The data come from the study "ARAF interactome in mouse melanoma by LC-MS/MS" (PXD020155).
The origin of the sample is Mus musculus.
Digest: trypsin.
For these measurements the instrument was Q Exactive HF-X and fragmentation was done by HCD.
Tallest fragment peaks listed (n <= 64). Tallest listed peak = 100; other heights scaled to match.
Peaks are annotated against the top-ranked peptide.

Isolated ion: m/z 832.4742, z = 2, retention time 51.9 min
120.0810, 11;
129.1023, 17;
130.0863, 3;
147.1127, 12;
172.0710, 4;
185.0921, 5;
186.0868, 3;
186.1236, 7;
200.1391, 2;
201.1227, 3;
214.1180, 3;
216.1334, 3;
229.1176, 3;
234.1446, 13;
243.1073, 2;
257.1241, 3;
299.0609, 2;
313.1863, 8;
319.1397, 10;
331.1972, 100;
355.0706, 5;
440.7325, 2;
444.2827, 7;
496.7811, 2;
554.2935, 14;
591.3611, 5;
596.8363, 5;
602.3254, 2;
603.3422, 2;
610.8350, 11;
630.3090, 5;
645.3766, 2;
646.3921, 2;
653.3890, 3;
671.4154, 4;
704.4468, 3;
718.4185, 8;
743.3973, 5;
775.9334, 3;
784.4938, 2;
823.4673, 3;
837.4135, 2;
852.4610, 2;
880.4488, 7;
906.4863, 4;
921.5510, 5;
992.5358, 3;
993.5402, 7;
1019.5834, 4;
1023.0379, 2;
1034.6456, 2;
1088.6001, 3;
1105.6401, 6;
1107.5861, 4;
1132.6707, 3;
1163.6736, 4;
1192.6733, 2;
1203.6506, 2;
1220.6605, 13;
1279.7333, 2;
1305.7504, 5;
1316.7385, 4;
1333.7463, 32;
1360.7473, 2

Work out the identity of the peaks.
{"147.1127": "y1 +K", "234.1446": "y2 +S", "331.1972": "y3 +P", "444.2827": "y4 +I", "671.4154": "y6 +NL", "784.4938": "y7 +I", "921.5510": "y8 +H", "1034.6456": "y9 +L", "1163.6736": "y10 +E", "646.3921": "y11 2+ +K", "718.4185": "y13 2+ +SG", "775.9334": "y14 2+ +D", "229.1176": "b2 +LD", "630.3090": "b6", "743.3973": "b7 +L", "880.4488": "b8 +H", "440.7325": "b8 2+", "993.5402": "b9 +I", "1107.5861": "b10 +N", "554.2935": "b10 2+", "1220.6605": "b11 +L", "610.8350": "b11 2+", "1333.7463": "b12 +I", "129.1023": "y1-H2O", "130.0863": "y1-NH3", "216.1334": "y2-H2O", "313.1863": "y3-H2O", "653.3890": "y6-H2O", "1203.6506": "b11-NH3", "602.3254": "b11-NH3 2+", "1316.7385": "b12-NH3", "201.1227": "a2", "852.4610": "a8", "1192.6733": "a11", "1305.7504": "a12", "823.4673": "prec-H2O 2+", "185.0921": "int PS", "186.1236": "int GK"}

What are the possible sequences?
LDSGKELHINLIPSK
Posterior probability: 0.99

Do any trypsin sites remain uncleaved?
The missed-cleavage count is 1, with no cut after K5.

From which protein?
Heat shock protein HSP 90-alpha (Hsp90aa1, P07901), residues 70 to 84.

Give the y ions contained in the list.
y1, y2, y3, y4, y6, y7, y8, y9, y10, y11, y13 and y14.

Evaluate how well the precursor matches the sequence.
The theoretical m/z is 832.4725, which gives an error of +2.0 ppm.